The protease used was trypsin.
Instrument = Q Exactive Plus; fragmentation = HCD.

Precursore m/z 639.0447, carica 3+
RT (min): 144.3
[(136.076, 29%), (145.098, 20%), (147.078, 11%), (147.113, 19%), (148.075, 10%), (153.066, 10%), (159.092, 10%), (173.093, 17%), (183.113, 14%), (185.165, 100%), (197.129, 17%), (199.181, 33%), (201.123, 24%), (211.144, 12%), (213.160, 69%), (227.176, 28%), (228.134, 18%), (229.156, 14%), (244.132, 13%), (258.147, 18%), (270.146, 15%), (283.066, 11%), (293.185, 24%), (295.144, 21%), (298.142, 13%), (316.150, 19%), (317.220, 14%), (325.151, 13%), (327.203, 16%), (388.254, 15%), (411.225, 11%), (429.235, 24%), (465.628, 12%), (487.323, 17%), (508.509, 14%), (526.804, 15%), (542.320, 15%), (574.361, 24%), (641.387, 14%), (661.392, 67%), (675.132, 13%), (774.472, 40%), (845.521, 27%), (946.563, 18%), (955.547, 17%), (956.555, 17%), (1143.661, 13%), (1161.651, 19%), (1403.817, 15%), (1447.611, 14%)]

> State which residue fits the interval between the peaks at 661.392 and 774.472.
Taking the difference yields 113.080, in agreement with leucine or isoleucine (L/I), residue mass 113.084.

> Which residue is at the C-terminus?
The residue is lysine (K).

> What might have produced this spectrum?
LVLSDLLGSATALSSVAAVK, probability 0.99

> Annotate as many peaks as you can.
int(AT-CO) at 145.098 | y_1+ at 147.113 | int(AT) at 173.093 | int(LS-H2O) at 183.113 | a_2+ at 185.165 | int(LL-CO) at 199.181 | int(LS) at 201.123 | b_2+ at 213.160 | int(LL) at 227.176 | y_2-NH3+ at 229.156 | int(ATA) at 244.132 | int(LGS) at 258.147 | int(LSD-H2O) at 298.142 | int(LSD) at 316.150 | y_3+ at 317.220 | y_4+ at 388.254 | int(LSDL) at 429.235 | y_5+ at 487.323 | y_6+ at 574.361 | b_6+ at 641.387 | y_7+ at 661.392 | y_8+ at 774.472 | y_9+ at 845.521 | y_10+ at 946.563 | y_13+ at 1161.651

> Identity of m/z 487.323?
The signal at m/z 487.323 corresponds to y_5+, namely the last 5 residues (VAAVK), charge 1+.

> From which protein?
U3 small nucleolar RNA-associated protein 14 homolog B (Utp14b, Q6EJB6), residues 85 to 104.

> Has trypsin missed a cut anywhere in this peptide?
Zero.